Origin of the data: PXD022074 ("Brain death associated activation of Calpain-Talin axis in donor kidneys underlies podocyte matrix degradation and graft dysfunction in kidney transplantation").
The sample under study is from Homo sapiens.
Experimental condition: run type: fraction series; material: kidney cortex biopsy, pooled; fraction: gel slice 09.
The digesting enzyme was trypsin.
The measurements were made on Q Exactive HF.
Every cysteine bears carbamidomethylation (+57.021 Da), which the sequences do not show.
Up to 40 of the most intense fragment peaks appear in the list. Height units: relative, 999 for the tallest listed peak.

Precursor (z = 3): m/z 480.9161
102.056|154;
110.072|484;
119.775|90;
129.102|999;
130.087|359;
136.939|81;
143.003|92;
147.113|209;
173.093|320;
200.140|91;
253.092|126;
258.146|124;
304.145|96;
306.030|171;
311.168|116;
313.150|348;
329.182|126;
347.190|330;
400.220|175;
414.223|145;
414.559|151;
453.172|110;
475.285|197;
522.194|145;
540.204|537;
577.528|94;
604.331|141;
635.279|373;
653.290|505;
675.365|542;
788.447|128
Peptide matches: {"AEHDSILAEKAEK": "99%"}
Chemical formula: C61H101N17O23
Theoretical neutral mass: 1439.7256 Da
Explained intensity: 86%
Source protein: Threonine--tRNA ligase 1, cytoplasmic (TARS1, P26639)
Species: Homo sapiens
Neutral mass: 1439.726 Da
Residues whose order the peaks leave open: A1-E2, H3-D4, A11-E12
Peaks accounted for: Imm-E at 102.056; Imm-H at 110.072; y1-H2O at 129.102; y1-NH3 at 130.087; y1 at 147.113; a2 at 173.093; internal KA at 200.140; internal HD at 253.092; y2-H2O at 258.146; y3-H2O at 329.182; y3 at 347.190; internal AEKA at 400.220; y11(3+) at 414.223; y11(3+) 13C at 414.559; b4 at 453.172; y4 at 475.285; b5-H2O at 522.194; b5 at 540.204; y5 at 604.331; b6-H2O at 635.279; b6 at 653.290; y6 at 675.365; y7 at 788.447